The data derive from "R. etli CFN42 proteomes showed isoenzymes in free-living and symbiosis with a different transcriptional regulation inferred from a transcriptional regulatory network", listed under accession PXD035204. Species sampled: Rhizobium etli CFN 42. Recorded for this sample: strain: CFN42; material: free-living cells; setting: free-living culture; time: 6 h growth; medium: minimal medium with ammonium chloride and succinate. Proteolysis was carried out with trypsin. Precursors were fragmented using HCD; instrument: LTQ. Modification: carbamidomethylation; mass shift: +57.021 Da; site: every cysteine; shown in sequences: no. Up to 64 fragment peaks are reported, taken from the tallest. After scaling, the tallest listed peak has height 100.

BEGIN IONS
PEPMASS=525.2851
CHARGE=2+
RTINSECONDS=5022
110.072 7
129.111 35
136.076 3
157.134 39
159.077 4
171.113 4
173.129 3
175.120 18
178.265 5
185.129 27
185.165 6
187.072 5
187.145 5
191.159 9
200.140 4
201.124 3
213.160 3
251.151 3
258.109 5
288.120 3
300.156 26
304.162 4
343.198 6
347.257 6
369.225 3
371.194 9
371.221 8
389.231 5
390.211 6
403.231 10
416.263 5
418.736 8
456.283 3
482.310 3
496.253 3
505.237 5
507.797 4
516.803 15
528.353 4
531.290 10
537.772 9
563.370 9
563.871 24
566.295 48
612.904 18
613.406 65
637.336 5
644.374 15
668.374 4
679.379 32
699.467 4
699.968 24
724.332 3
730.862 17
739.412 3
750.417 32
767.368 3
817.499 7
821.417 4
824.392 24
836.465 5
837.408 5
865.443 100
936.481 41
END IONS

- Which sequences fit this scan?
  {"LADALYVER": 0.99}

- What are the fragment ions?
  immonium Y: 136.076
a2: 157.134
internal-AD-CO: 159.077
y1: 175.120
b2: 185.129
internal-AD: 187.072
internal-ADA: 258.109
b3: 300.156
y2: 304.162
a4: 343.198
b4: 371.194
y3: 403.231
y4: 566.295
y5: 679.379
y6: 750.417
y7: 865.443
y8: 936.481
Likely co-fragmented peptide: IGETVHLGYVDQSR (3+), giving b2 171.113, y3 390.211, y4 505.237, b6 637.336, y6 767.368, y7 824.392